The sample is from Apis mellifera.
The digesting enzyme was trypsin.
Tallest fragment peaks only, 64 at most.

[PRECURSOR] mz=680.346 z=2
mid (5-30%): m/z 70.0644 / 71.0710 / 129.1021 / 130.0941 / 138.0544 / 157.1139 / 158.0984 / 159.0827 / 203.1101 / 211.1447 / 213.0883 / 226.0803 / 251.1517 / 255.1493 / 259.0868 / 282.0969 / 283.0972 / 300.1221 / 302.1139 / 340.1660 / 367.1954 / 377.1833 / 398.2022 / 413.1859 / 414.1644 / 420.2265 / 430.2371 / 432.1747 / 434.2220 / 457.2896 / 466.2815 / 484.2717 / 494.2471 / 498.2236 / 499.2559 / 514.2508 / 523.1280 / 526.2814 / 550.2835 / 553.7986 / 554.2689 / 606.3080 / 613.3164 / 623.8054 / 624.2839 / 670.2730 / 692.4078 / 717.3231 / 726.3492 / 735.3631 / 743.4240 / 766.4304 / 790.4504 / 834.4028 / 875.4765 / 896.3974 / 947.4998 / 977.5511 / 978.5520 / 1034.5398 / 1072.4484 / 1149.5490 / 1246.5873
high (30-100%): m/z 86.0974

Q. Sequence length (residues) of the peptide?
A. It contains 11 residues.

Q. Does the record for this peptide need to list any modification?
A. The answer is no.

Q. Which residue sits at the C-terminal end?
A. It is lysine (K).

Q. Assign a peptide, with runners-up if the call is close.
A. IPDSLVEWSWK
Certainty: high
Runners-up: none

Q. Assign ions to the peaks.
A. 420.23 = y3 | 606.31 = y4 | 735.36 = y5 | 834.40 = y6 | 947.50 = y7 | 1034.54 = y8 | 1149.55 = y9 | 1246.59 = y10 | 623.81 = y10^2 | 211.14 = b2 | 526.28 = b5 | 129.10 = y1-H2O | 717.32 = y5-H2O | 300.12 = PDS internal | 70.06 = Imm-P | 86.10 = Imm-L/I

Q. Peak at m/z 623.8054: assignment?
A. At m/z 623.8054 the ion is y10^2, which denotes the last 10 residues (PDSLVEWSWK), charge 2+.

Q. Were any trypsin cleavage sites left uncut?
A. The peptide contains none.

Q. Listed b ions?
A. b2 and b5.

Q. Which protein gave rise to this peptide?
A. Dynein intermediate chain 2, ciliary isoform X1 (552070, A0A7M7GPS9), residues 76 to 86.